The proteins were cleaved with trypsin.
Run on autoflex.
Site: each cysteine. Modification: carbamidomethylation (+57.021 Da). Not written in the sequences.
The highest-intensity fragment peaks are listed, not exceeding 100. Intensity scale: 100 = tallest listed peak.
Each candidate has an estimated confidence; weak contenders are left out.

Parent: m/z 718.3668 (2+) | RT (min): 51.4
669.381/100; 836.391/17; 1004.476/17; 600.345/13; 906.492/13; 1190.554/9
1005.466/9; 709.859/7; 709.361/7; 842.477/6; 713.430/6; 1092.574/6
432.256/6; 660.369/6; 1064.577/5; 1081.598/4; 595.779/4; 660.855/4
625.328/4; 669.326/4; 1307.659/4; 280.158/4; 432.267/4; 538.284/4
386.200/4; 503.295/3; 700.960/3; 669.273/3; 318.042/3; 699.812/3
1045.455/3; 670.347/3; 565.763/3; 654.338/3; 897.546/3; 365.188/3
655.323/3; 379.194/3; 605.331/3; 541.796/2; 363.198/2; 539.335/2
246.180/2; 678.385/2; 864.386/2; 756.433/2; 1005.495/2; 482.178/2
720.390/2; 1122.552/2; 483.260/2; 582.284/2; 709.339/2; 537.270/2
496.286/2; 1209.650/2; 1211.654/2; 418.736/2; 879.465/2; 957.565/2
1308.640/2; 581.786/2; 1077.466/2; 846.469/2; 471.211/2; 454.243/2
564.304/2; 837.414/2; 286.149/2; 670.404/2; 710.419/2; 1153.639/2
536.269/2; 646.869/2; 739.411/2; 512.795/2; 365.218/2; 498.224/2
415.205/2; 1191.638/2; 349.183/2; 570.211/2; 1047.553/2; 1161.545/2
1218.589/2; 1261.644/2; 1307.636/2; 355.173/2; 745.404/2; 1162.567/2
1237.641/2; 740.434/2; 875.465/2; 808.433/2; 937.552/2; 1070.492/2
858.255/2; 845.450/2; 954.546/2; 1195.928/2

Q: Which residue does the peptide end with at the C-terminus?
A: K, lysine.

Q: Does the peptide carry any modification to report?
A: Yes (phosphorylation on S5).

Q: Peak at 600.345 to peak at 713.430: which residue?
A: Taking the difference yields 113.085, in agreement with leucine or isoleucine (L/I), residue mass 113.084.

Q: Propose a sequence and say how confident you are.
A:
1. KGAGS[Phospho]LELPAWVK (confident, 99%)

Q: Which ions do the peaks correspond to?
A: 246.180 -> y2, 355.173 -> int PAW, 432.256 -> y3, 454.243 -> int PAWV, 496.286 -> b6-H3PO4, 503.295 -> y4, 512.795 -> y9-H3PO4++, 595.779 -> b11++, 600.345 -> y5, 605.331 -> y12-H3PO4++, 625.328 -> b7-H3PO4, 669.381 -> p-H3PO4++, 709.361 -> p-H2O++, 709.859 -> p-NH3++, 713.430 -> y6, 836.391 -> b8, 842.477 -> y7, 906.492 -> b10-H3PO4, 937.552 -> y8-H2O, 1004.476 -> b10, 1081.598 -> y10-H3PO4, 1092.574 -> b11-H3PO4, 1122.552 -> y9, 1162.567 -> a11, 1190.554 -> b11, 1191.638 -> b12-H3PO4, 1209.650 -> y12-H3PO4, 1307.636 -> y12, 1308.640 -> y12 isotope

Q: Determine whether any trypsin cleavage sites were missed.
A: Yes; the enzyme missed 1, after K1.